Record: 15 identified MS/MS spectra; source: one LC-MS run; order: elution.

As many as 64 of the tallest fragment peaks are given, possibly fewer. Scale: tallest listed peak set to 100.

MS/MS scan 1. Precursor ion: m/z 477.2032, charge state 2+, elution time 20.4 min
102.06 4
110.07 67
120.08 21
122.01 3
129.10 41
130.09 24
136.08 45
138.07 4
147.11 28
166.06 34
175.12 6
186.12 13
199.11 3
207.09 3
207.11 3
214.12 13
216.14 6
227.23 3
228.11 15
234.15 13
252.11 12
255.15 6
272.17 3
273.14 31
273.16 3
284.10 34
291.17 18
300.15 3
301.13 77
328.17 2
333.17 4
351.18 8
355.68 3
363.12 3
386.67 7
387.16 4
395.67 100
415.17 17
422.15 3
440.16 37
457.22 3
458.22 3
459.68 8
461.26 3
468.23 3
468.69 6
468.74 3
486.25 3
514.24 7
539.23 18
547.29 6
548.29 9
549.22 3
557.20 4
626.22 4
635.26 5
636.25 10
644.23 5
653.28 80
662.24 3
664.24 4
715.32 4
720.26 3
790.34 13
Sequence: YHNVC[+45.9877]GSK
Probability: 90%
Alternatives: n/a
Labelled peaks: 110.07 immonium H; 129.10 y1-H2O; 130.09 y1-NH3; 136.08 immonium Y; 147.11 y1; 186.12 internal NV-CO; 214.12 internal NV; 216.14 y2-H2O; 234.15 y2; 252.11 internal HN; 273.14 a2; 273.16 y3-H2O; 291.17 y3; 301.13 b2; 351.18 internal HNV; 363.12 internal NVC[+45.9877]; 386.67 y7-H2O 2+; 387.16 y7-NH3 2+; 395.67 y7 2+; 415.17 b3; 422.15 y4-H2O; 440.16 y4; 468.69 precursor-NH3 2+; 486.25 a4; 514.24 b4; 539.23 y5; 635.26 y6-H2O; 636.25 y6-NH3; 653.28 y6; 720.26 b6; 790.34 y7

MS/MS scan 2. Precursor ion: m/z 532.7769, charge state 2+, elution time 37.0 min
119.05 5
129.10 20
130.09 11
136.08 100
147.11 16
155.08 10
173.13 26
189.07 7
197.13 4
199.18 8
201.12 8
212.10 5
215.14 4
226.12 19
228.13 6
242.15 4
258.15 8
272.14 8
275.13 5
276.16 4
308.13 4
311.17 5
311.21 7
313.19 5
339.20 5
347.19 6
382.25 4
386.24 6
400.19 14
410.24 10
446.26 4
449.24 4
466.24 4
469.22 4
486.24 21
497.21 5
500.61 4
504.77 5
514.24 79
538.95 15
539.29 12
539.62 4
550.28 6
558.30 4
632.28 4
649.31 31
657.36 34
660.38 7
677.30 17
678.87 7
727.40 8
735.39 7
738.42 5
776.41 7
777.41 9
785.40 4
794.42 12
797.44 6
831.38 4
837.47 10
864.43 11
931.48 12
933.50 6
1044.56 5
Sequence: MGVNLTTSNK
Probability: 90%
Alternatives: n/a
Labelled peaks: 129.10 y1-H2O; 130.09 y1-NH3; 147.11 y1; 189.07 b2; 449.24 y4; 550.28 y5; 777.41 y7; 933.50 y9
Probably mixed in: RDQNYPGAIAIHHPNVAEK (4+), giving 272.14 b2; 276.16 y2; 347.19 y3; 400.19 b3; 446.26 y4; 514.24 b4; 657.36 y6; 677.30 b5; 794.42 y7; 831.38 b7; 931.48 y8; 1044.56 y9

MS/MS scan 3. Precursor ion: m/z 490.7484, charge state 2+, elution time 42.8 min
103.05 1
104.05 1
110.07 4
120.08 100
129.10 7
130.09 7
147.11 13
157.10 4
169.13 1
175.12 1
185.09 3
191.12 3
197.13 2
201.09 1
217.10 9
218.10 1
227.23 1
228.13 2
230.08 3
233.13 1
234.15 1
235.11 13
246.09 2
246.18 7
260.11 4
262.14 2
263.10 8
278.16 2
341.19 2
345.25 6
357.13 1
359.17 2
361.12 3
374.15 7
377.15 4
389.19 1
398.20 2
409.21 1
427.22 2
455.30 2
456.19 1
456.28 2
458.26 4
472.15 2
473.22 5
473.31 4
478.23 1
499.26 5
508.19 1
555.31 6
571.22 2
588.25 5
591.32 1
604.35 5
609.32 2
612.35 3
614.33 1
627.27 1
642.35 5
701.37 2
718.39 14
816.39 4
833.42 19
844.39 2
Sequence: FDNMQVVK
Probability: 99%
Alternatives: n/a
Labelled peaks: 104.05 immonium M; 120.08 immonium F; 129.10 y1-H2O; 130.09 y1-NH3; 147.11 y1; 218.10 internal NM-CO; 228.13 internal QV; 230.08 internal DN; 235.11 a2; 246.09 internal NM; 246.18 y2; 260.11 internal MQ; 263.10 b2; 345.25 y3; 359.17 internal MQV; 361.12 internal DNM; 374.15 internal NMQ; 377.15 b3; 455.30 y4-H2O; 456.28 y4-NH3; 473.22 internal NMQV; 473.31 y4; 508.19 b4; 604.35 y5; 701.37 y6-NH3; 718.39 y6; 816.39 y7-NH3; 833.42 y7

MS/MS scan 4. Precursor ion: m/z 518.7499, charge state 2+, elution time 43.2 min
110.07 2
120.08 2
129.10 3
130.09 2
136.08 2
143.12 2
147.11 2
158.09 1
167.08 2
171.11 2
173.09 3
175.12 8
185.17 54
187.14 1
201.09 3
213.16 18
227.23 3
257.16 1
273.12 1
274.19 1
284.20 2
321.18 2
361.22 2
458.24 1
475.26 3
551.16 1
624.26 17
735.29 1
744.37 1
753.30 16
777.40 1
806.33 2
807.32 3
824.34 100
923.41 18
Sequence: IVAEC[+45.9877]NSVR
Probability: 90%
Alternatives: n/a
Labelled peaks: 143.12 internal VA-CO; 158.09 y1-NH3; 171.11 internal VA; 173.09 internal AE-CO; 175.12 y1; 185.17 a2; 201.09 internal AE; 213.16 b2; 257.16 y2-NH3; 274.19 y2; 284.20 b3; 361.22 y3; 458.24 y4-NH3; 475.26 y4; 624.26 y5; 735.29 y6-H2O; 753.30 y6; 806.33 y7-H2O; 807.32 y7-NH3; 824.34 y7; 923.41 y8

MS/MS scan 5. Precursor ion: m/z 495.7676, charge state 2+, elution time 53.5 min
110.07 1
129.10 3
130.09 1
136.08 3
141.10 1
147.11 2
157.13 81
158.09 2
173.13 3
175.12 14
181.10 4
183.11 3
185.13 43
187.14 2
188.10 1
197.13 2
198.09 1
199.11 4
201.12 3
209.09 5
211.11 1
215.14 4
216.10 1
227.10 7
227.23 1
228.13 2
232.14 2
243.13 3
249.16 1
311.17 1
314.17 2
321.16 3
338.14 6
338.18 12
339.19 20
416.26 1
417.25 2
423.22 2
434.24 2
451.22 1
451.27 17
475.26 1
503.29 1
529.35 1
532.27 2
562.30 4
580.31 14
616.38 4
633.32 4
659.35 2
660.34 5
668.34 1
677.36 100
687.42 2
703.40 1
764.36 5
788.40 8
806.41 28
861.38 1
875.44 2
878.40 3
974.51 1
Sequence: ALEPELYR
Probability: 99%
Alternatives: n/a
Labelled peaks: 136.08 immonium Y; 157.13 a2; 158.09 y1-NH3; 175.12 y1; 185.13 b2; 199.11 internal EP-CO; 209.09 internal EP-H2O; 215.14 internal LE-CO; 227.10 internal EP; 243.13 internal LE; 314.17 b3; 321.16 y2-NH3; 338.18 y2; 339.19 y5 2+; 434.24 y3-NH3; 451.27 y3; 562.30 y4-H2O; 580.31 y4; 659.35 y5-H2O; 660.34 y5-NH3; 677.36 y5; 788.40 y6-H2O; 806.41 y6

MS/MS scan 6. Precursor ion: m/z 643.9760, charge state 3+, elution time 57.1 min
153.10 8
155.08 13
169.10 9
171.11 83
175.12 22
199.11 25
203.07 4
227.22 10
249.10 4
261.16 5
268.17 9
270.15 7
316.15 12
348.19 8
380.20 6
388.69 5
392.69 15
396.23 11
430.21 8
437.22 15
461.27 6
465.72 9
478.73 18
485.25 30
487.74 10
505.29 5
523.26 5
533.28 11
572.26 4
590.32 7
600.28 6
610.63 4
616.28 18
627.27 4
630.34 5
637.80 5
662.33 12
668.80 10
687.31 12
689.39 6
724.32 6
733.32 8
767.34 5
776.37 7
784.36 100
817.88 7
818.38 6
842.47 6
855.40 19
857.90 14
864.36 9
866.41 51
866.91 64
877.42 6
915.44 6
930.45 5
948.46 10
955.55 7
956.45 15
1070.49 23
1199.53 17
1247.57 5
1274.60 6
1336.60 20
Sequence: TPPGLQHENTAPSDYFR
Probability: 99%
Alternatives: n/a
Labelled peaks: 155.08 internal PG; 169.10 internal AP; 171.11 a2; 175.12 y1; 199.11 b2; 203.07 internal SD; 268.17 a3; 270.15 internal TAP; 392.69 y6 2+; 396.23 internal PGLQ; 485.25 y3; 487.74 b9 2+; 533.28 internal PGLQH; 600.28 y4; 630.34 internal PPGLQH; 662.33 internal PGLQHE; 668.80 y11 2+; 687.31 y5; 724.32 y12-NH3 2+; 767.34 y6-NH3; 784.36 y6; 817.88 y14 2+; 855.40 y7; 857.90 y15-NH3 2+; 866.41 y15 2+; 866.91 y15 2+ iso1; 956.45 y8; 1070.49 y9; 1199.53 y10; 1336.60 y11

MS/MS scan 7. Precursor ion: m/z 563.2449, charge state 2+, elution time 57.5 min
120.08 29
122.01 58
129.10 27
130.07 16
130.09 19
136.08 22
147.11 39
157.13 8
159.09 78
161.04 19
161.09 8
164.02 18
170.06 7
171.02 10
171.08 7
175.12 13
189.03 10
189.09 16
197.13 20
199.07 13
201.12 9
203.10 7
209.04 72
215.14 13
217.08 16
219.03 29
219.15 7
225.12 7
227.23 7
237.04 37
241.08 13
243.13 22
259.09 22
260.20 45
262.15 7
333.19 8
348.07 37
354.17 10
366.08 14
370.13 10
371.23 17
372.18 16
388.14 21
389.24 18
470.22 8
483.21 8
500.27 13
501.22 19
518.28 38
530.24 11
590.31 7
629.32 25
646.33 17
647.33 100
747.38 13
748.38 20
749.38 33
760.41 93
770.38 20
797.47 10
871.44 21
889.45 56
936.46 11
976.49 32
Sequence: C[+45.9877]SELEEELK
Probability: 90%
Alternatives: n/a
Labelled peaks: 122.01 a1; 129.10 y1-H2O; 130.09 y1-NH3; 147.11 y1; 189.09 internal SE-CO; 199.07 internal SE-H2O; 209.04 a2; 215.14 internal EL-CO; 217.08 internal SE; 219.03 b2-H2O; 225.12 internal EL-H2O; 237.04 b2; 241.08 internal EE-H2O; 243.13 internal EL; 259.09 internal EE; 260.20 y2; 348.07 b3-H2O; 354.17 internal ELE-H2O; 366.08 b3; 370.13 internal EEE-H2O; 371.23 y3-H2O; 372.18 internal ELE; 388.14 internal EEE; 389.24 y3; 500.27 y4-H2O; 501.22 internal ELEE; 518.28 y4; 629.32 y5-H2O; 647.33 y5; 760.41 y6; 871.44 y7-H2O; 889.45 y7; 976.49 y8

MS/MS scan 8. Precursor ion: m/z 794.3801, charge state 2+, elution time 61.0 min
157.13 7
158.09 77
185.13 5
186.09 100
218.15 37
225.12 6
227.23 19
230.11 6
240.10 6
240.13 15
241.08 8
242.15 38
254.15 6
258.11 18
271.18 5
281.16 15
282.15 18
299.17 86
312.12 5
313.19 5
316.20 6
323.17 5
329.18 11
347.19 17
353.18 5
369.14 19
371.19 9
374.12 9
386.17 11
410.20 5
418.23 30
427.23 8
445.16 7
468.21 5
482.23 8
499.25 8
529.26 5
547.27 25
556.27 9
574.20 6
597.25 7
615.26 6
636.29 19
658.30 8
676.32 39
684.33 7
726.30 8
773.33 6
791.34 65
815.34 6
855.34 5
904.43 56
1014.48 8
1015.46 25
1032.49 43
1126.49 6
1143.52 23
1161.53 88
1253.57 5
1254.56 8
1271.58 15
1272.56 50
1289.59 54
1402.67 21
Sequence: NALQEQLDEEAEAK
Probability: 99%
Alternatives: n/a
Labelled peaks: 157.13 internal AL-CO; 158.09 a2; 185.13 internal AL; 186.09 b2; 218.15 y2; 230.11 internal QE-CO; 240.10 internal QE-H2O; 242.15 internal LQ; 258.11 internal QE; 271.18 a3; 281.16 b3-H2O; 282.15 b3-NH3; 299.17 b3; 313.19 internal ALQ; 329.18 y3-H2O; 347.19 y3; 353.18 internal LQE-H2O; 371.19 internal LQE; 374.12 internal DEE; 386.17 internal QEQ; 410.20 b4-NH3; 418.23 y4; 427.23 b4; 445.16 internal DEEA; 499.25 internal LQEQ; 529.26 y5-H2O; 547.27 y5; 556.27 b5; 636.29 y11-H2O 2+; 658.30 y6-H2O; 676.32 y6; 684.33 b6; 773.33 y7-H2O; 791.34 y7; 904.43 y8; 1014.48 y9-H2O; 1015.46 y9-NH3; 1032.49 y9; 1143.52 y10-H2O; 1161.53 y10; 1271.58 y11-H2O; 1272.56 y11-NH3; 1289.59 y11; 1402.67 y12

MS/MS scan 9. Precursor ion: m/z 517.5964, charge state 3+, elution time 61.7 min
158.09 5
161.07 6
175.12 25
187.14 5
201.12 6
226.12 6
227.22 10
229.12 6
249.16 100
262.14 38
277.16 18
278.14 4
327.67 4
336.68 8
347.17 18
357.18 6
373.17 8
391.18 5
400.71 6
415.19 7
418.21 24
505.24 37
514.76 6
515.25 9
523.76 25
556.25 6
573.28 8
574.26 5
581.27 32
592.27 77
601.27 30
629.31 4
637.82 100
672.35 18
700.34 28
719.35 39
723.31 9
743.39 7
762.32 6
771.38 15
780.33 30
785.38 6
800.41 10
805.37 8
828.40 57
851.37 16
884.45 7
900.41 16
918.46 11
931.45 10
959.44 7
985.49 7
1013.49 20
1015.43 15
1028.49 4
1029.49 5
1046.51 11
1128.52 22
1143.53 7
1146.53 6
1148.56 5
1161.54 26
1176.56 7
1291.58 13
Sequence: LYLDQLREEEDK
Probability: 99%
Alternatives: n/a
Labelled peaks: 201.12 internal LD-CO; 229.12 internal LD; 249.16 a2; 262.14 y2; 277.16 b2; 357.18 internal LDQ; 373.17 y3-H2O; 391.18 y3; 415.19 internal REE; 514.76 y8-H2O 2+; 515.25 y8-NH3 2+; 523.76 y8 2+; 581.27 y9 2+; 637.82 y10 2+; 719.35 y11 2+; 805.37 y6; 918.46 y7; 1028.49 y8-H2O; 1029.49 y8-NH3; 1046.51 y8; 1143.53 y9-H2O; 1161.54 y9

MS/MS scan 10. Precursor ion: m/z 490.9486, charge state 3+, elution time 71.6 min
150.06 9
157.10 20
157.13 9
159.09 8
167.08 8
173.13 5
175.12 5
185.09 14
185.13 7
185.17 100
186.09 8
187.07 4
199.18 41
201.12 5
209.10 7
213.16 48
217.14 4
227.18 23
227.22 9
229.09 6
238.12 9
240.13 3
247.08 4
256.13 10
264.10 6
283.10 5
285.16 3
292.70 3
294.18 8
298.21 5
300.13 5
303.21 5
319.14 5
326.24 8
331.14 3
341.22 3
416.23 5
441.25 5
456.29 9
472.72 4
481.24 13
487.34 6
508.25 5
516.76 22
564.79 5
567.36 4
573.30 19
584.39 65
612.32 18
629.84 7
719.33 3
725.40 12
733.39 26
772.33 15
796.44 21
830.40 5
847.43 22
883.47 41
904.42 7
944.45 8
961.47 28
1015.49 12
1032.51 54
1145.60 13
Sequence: LVILANNC[+45.9877]PALRK
Probability: 90%
Alternatives: n/a
Labelled peaks: 157.13 internal LA-CO; 185.13 internal LA; 185.17 a2; 186.09 internal AN; 199.18 internal IL-CO; 213.16 b2; 227.18 internal IL; 229.09 internal NN; 292.70 y5 2+; 298.21 internal ILA; 300.13 internal ANN; 303.21 y2; 326.24 b3; 472.72 y8-NH3 2+; 481.24 y8 2+; 487.34 y4; 508.25 y9-NH3 2+; 516.76 y9 2+; 564.79 y10-NH3 2+; 567.36 y5-NH3; 573.30 y10 2+; 584.39 y5; 629.84 y11 2+; 733.39 y6; 830.40 y7-NH3; 847.43 y7; 944.45 y8-NH3; 961.47 y8; 1015.49 y9-NH3; 1032.51 y9; 1145.60 y10

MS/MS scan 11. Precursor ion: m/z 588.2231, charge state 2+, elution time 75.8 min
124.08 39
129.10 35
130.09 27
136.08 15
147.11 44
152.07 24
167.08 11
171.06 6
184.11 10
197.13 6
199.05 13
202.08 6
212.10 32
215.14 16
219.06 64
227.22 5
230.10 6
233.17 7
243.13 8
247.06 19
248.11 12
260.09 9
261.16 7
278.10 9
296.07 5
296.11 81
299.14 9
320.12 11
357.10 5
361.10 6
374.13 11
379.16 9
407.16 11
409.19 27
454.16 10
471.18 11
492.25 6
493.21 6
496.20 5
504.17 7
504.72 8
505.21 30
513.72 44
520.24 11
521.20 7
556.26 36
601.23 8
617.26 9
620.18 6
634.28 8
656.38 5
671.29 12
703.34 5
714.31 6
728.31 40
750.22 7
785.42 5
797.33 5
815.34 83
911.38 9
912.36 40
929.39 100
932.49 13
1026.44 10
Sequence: C[+45.9877]PNSGDFLC[+45.9877]K
Probability: 90%
Alternatives: n/a
Labelled peaks: 129.10 y1-H2O; 130.09 y1-NH3; 147.11 y1; 184.11 internal PN-CO; 202.08 internal NS; 212.10 internal PN; 219.06 a2; 233.17 internal FL-CO; 247.06 b2; 260.09 internal SGD; 261.16 internal FL; 278.10 y2-H2O; 296.11 y2; 299.14 internal PNS; 320.12 internal GDF; 361.10 b3; 374.13 internal NSGD; 407.16 internal SGDF; 409.19 y3; 471.18 internal PNSGD; 504.72 y9-H2O 2+; 505.21 y9-NH3 2+; 513.72 y9 2+; 556.26 y4; 620.18 b6; 671.29 y5; 728.31 y6; 750.22 b7-NH3; 797.33 y7-H2O; 815.34 y7; 911.38 y8-H2O; 912.36 y8-NH3; 929.39 y8; 1026.44 y9

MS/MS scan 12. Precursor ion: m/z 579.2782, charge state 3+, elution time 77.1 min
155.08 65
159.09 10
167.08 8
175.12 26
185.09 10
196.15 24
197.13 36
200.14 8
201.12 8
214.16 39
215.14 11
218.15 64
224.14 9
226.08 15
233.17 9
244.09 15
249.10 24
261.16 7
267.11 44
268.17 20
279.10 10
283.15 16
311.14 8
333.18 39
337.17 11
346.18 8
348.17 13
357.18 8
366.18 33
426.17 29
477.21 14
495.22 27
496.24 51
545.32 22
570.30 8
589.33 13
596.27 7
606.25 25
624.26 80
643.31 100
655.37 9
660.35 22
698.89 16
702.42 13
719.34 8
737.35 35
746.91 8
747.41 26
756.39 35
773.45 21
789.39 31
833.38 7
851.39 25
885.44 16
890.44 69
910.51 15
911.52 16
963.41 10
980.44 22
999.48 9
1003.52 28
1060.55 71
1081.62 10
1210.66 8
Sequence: EHVEEINELFYDAK
Probability: 99%
Alternatives: n/a
Labelled peaks: 200.14 y2-H2O; 201.12 y2-NH3; 218.15 y2; 226.08 internal NE-H2O; 233.17 internal LF-CO; 244.09 internal NE; 249.10 b2-H2O; 261.16 internal LF; 267.11 b2; 279.10 internal YD; 283.15 internal FY-CO; 311.14 internal FY; 333.18 y3; 348.17 b3-H2O; 357.18 internal EIN; 366.18 b3; 426.17 internal FYD; 477.21 b4-H2O; 495.22 b4; 496.24 y4; 596.27 a5; 606.25 b5-H2O; 624.26 b5; 643.31 y5; 719.34 b6-H2O; 737.35 b6; 756.39 y6; 833.38 b7-H2O; 851.39 b7; 885.44 y7; 963.41 b8-NH3; 980.44 b8; 999.48 y8
Probably mixed in: QLPSVEGLHAIVVTDR (3+), giving 175.12 y1; 589.33 y5; 702.42 y6; 773.45 y7; 910.51 y8

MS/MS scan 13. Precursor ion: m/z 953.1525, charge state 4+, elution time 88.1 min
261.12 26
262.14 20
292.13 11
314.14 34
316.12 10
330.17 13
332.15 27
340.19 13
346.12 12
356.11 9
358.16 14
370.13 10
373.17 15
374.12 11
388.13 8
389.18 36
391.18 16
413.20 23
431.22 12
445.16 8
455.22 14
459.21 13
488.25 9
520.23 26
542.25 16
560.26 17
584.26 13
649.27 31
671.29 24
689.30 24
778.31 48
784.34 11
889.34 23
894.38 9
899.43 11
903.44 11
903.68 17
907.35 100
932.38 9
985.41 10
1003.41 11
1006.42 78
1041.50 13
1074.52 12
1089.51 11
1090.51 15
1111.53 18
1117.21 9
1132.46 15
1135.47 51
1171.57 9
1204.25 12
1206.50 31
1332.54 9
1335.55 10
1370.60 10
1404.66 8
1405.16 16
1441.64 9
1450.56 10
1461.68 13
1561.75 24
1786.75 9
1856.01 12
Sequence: TETVEEPIEDEAEAEKEEATEDEAEVEEEEEDK
Probability: 99%
Alternatives: n/a
Labelled peaks: 262.14 y2; 314.14 b3-H2O; 316.12 internal DEA; 330.17 internal ETV; 332.15 b3; 340.19 internal EPI; 346.12 internal TED; 356.11 internal EDE-H2O; 358.16 internal VEE; 370.13 internal EEE-H2O; 373.17 y3-H2O; 374.12 internal EDE; 388.13 internal EEE; 391.18 y3; 413.20 b4-H2O; 431.22 b4; 445.16 internal EDEA; 455.22 internal VEEP; 459.21 internal ETVE; 520.23 y4; 542.25 b5-H2O; 560.26 b5; 584.26 internal PIEDE; 649.27 y5; 671.29 b6-H2O; 689.30 b6; 778.31 y6; 889.34 y7-H2O; 899.43 b8; 907.35 y7; 1006.42 y8; 1135.47 y9; 1206.50 y10; 1335.55 y11; 1450.56 y12

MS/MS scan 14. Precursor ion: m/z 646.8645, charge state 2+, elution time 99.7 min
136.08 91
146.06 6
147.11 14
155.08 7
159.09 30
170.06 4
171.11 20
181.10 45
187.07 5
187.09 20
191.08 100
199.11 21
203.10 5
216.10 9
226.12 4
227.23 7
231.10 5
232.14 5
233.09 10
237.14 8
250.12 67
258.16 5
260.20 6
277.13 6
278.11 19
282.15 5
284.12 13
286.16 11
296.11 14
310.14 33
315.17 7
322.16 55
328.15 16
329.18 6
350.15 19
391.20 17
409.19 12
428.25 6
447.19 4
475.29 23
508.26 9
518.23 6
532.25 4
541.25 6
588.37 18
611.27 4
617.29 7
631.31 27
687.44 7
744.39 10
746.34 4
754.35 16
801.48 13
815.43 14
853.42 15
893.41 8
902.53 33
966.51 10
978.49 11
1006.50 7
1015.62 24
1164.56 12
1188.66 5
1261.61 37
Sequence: NYLTNVISQLK
Probability: 99%
Alternatives: n/a
Labelled peaks: 136.08 immonium Y; 147.11 y1; 250.12 a2; 260.20 y2; 278.11 b2; 315.17 internal TNV; 329.18 internal LTN; 391.20 b3; 428.25 internal LTNV; 475.29 y4; 588.37 y5; 687.44 y6; 801.48 y7; 902.53 y8; 1015.62 y9

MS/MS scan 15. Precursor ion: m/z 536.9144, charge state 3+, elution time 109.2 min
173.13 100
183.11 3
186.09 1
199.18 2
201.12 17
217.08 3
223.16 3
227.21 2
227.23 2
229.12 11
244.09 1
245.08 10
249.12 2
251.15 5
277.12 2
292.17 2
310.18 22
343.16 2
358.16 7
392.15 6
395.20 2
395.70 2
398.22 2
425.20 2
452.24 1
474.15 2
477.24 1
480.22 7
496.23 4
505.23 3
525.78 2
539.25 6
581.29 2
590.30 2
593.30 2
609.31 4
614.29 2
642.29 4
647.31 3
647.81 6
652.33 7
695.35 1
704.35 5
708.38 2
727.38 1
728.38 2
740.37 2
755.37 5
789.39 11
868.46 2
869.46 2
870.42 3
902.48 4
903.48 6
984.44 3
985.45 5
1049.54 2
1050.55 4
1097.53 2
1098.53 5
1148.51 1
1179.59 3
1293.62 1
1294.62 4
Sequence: DDNELEGQVISC[+45.9877]LK
Probability: 90%
Alternatives: n/a
Labelled peaks: 474.15 b4; 496.23 y4; 609.31 y5; 708.38 y6
Probably mixed in: SIIDEFLHINDYK (3+), giving 201.12 b2; 310.18 y2; 425.20 y3; 539.25 y4; 652.33 y5; 789.39 y6; 902.48 y7; 1049.54 y8

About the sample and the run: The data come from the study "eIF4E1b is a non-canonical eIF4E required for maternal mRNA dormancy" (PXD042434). The specimen is from Danio rerio. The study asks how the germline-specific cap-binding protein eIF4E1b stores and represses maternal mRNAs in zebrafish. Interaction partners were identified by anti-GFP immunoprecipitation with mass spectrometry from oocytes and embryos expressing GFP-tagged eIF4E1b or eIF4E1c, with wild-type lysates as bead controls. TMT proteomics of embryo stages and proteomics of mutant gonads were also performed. The proteins had been digested by trypsin. Note that fragmentation was by HCD.